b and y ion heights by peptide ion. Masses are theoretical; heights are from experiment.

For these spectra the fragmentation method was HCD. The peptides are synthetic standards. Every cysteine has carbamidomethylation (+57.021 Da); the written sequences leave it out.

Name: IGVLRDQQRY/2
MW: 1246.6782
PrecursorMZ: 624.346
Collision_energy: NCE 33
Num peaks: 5
182.081 50 y1
533.809 50 b9^2+
594.299 100 y4
654.393 100 b6
709.326 50 y5

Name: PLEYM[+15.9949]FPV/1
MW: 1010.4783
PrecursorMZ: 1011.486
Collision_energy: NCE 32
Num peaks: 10
211.144 38 b2
215.139 54 y2
340.187 100 b3
362.207 25 y3
503.250 52 b4
509.243 4 y4
650.285 62 b5
672.306 4 y5
797.354 31 b6
894.407 3 b7

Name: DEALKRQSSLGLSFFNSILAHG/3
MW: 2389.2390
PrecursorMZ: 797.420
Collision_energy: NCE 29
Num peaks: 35
213.098 100 y2
245.077 55 b2
284.135 40 y3
316.114 65 b3
397.219 30 y4
429.198 10 b4
508.262 10 b9^2+
510.303 10 y5
564.804 20 b10^2+
593.315 25 b11^2+
597.336 25 y6
649.857 40 b12^2+
693.373 45 b13^2+
711.378 50 y7
766.907 25 b14^2+
840.441 15 b15^2+
841.453 10 b7
858.447 65 y8
897.463 15 b16^2+
917.484 10 y17^2+
940.979 20 b17^2+
981.531 15 y18^2+
997.521 20 b18^2+
1005.515 40 y9
1015.517 5 b9
1038.073 5 y19^2+
1054.063 10 b19^2+
1073.592 10 y20^2+
1089.581 20 b20^2+
1092.547 55 y10
1128.601 10 b10
1185.622 10 b11
1205.631 5 y11
1262.653 15 y12
1298.706 10 b12

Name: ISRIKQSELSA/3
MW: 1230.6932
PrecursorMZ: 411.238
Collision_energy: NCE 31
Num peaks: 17
177.087 100 y2
201.123 26 b2
290.171 1 y3
299.705 2 b5^2+
357.224 30 b3
363.735 15 b6^2+
407.251 18 b7^2+
438.245 5 y8^2+
470.309 23 b4
471.772 58 b8^2+
528.314 31 b9^2+
559.812 9 y10^2+
571.830 11 b10^2+
598.404 19 b5
726.462 17 b6
813.494 12 b7
942.537 20 b8

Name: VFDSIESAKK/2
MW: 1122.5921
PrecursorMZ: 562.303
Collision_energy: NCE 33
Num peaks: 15
147.113 13 y1
247.144 20 b2
275.208 17 y2
346.245 9 y3
362.171 9 b3
381.721 2 y7^2+
433.277 25 y4
439.235 4 y8^2+
449.203 4 b4
512.769 13 y9^2+
562.320 50 y5
675.404 14 y6
762.436 41 y7
877.463 100 y8
1024.531 34 y9

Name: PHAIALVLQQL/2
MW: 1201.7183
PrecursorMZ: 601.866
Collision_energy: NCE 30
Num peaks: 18
132.102 6 y1
235.119 14 b2
260.160 33 y2
306.156 9 b3
351.719 10 b7^2+
388.219 6 y3
408.261 12 b8^2+
419.240 17 b4
472.290 8 b9^2+
490.277 22 b5
501.303 5 y4
536.319 4 b10^2+
600.372 4 y5
603.361 57 b6
702.430 100 b7
815.514 47 b8
943.572 27 b9
1071.631 4 b10

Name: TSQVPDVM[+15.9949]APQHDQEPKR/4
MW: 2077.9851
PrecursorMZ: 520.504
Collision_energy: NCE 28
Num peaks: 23
175.119 2 y1
189.087 4 b2
317.146 7 b3
378.860 1 y9^3+
400.267 2 y3
416.214 6 b4
451.551 1 y11^3+
455.230 2 y7^2+
484.574 2 y12^3+
522.916 1 y13^3+
555.267 100 y14^3+
567.786 11 y9^2+
588.290 10 y15^3+
603.305 8 y10^2+
628.294 1 b6
657.368 2 y5
676.822 7 y11^2+
726.357 5 y12^2+
727.362 2 b7
772.395 2 y6
783.870 8 y13^2+
832.396 16 y14^2+
909.454 1 y7

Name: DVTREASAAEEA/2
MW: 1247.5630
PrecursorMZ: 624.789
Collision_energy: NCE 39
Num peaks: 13
215.103 13 b2
219.098 13 y2
316.150 5 b3
380.185 3 b7^2+
415.704 5 b8^2+
472.251 18 b4
601.294 16 b5
672.331 21 b6
759.363 45 b7
830.400 100 b8
901.437 87 b9
1030.480 66 b10
1034.475 5 y10

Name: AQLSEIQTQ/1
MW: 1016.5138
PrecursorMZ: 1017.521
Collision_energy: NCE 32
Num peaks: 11
147.076 28 y1
200.103 100 b2
248.124 48 y2
313.187 66 b3
376.183 22 y3
400.219 17 b4
489.267 9 y4
529.262 57 b5
642.346 34 b6
770.404 7 b7
871.452 5 b8

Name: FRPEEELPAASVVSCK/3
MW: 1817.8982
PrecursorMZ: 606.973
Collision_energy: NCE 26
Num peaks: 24
147.113 1 y1
304.177 2 b2
307.143 3 y2
394.175 9 y3
394.682 9 b6^2+
451.224 18 b7^2+
459.739 100 y9^2+
493.244 20 y4
499.751 10 b8^2+
516.281 3 y10^2+
535.269 7 b9^2+
570.788 4 b10^2+
592.312 9 y5
614.304 3 b11^2+
659.315 4 b5
679.344 22 y6
750.381 22 y7
756.888 6 b14^2+
788.357 54 b6
821.419 16 y8
901.441 77 b7
918.471 52 y9
1069.531 5 b9
1140.568 1 b10